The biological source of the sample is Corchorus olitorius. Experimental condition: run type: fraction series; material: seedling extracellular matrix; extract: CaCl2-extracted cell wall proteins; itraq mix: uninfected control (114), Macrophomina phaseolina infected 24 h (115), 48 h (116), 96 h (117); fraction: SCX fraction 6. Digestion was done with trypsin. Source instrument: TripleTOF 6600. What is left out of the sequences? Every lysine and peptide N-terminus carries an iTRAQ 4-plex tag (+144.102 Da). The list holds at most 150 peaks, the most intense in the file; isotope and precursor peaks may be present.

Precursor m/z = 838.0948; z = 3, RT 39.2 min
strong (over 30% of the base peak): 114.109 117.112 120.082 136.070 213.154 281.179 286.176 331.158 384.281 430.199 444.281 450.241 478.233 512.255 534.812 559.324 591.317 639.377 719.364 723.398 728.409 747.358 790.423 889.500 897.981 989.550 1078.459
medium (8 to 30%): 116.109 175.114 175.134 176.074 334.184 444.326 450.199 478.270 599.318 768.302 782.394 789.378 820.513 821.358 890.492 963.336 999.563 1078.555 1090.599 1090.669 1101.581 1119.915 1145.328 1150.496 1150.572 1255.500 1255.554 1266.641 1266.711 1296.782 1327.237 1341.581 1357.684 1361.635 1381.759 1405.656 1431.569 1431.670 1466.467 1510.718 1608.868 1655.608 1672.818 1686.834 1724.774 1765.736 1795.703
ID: DAFLQAVNSFPQFGTADDIRR (prob. 90%)
Modifications: only the fixed ones
Chemical formula: C109[13C]3H170N31[15N]O34
Monoisotopic mass: 2511.2628 Da
Error: -0.1 ppm
Bond coverage: 10 of 20
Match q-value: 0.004
Protein: chitinase (COLO4_05343, A0A1R3KR90)
Protein positions: 56-76
Species: Corchorus olitorius
Identified fragments: [(114.109, "reporter ion"), (116.109, "reporter ion"), (117.112, "reporter ion"), (120.082, "F immonium"), (175.114, "y1"), (331.158, "b2"), (430.199, "internal PQFG"), (444.281, "y3"), (450.241, "a3"), (478.233, "b3"), (559.324, "y4"), (591.317, "b4"), (719.364, "b5"), (790.423, "b6"), (889.500, "b7"), (890.492, "b7 iso1"), (1090.599, "b9"), (1405.656, "y12-NH3")]